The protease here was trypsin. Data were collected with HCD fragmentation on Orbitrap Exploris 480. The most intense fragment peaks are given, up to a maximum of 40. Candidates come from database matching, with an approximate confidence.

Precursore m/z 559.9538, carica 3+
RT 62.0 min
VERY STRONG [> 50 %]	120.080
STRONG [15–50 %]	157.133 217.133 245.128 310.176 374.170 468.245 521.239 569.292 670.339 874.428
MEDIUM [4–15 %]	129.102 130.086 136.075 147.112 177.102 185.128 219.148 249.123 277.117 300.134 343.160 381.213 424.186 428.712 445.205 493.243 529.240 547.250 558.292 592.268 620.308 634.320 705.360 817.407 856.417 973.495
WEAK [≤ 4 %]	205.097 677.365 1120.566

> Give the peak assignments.
y1 at 147.112 | y2 at 310.176 | y3 at 381.213 | y4 at 468.245 | y5 at 569.292 | y6 at 670.339 | y7 at 817.407 | y8 at 874.428 | y9 at 973.495 | y10 at 1120.566 | b2 at 185.128 | b5 at 558.292 | b6 at 705.360 | y1-H2O at 129.102 | y1-NH3 at 130.086 | y8-H2O at 856.417 | y8-H2O++ at 428.712 | a2 at 157.133 | a6 at 677.365 | internal-GF-CO at 177.102 | internal-GF at 205.097 | internal-PF-CO at 217.133 | internal-PF at 245.128 | internal-FT at 249.123 | internal-FE at 277.117 | internal-PFE at 374.170 | internal-FEF at 424.186 | internal-APFE at 445.205 | internal-PFEF at 521.239 | internal-PFEFV at 620.308 | imm(F) at 120.080 | imm(Y) at 136.075

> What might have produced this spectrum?
IAPFEFVGFTTSAYK
How sure: very high, 99%
Competing matches: -

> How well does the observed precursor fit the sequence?
We calculate m/z 559.9556, so the error is -3.2 ppm.

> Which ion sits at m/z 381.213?
m/z 381.213: y3, the last 3 residues (AYK), charge 1+.

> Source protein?
BnaC04g15710D protein (BnaC04g15710D, A0A078FTS7, Brassica napus), residues 390 to 404 (shared; other genes: 2).